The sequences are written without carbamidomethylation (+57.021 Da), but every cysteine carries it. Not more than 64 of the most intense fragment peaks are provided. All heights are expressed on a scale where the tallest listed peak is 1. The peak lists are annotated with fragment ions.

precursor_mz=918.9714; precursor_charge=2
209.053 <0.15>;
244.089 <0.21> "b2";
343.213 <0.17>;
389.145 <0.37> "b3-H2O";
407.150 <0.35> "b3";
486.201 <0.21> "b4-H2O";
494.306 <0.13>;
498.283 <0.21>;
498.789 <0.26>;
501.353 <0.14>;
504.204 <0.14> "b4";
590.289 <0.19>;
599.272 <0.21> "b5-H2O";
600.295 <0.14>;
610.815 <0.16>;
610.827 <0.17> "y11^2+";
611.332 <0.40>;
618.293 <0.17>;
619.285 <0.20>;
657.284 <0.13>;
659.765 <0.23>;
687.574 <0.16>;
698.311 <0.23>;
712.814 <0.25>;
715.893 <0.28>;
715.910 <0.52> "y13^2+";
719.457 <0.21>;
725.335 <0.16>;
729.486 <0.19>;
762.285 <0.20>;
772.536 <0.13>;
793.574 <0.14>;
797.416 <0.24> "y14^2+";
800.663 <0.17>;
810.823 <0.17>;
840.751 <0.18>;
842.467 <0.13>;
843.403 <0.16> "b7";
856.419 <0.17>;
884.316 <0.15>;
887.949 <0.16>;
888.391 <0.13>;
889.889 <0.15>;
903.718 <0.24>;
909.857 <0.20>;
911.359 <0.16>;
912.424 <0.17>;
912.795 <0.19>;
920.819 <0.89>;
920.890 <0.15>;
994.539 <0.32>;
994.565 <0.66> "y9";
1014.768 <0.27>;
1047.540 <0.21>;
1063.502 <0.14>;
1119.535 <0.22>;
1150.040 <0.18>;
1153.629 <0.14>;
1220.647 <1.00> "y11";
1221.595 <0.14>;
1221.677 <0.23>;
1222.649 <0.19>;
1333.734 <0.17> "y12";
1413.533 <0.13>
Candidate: ENYPIPEPGPNEVLLR
Estimated probability: 0.70

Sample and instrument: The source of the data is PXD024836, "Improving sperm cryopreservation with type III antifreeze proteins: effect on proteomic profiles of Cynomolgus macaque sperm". The sample: organism: Macaca fascicularis; material: sperm. Digestion was done with trypsin. The mass spectrometer was timsTOF Pro.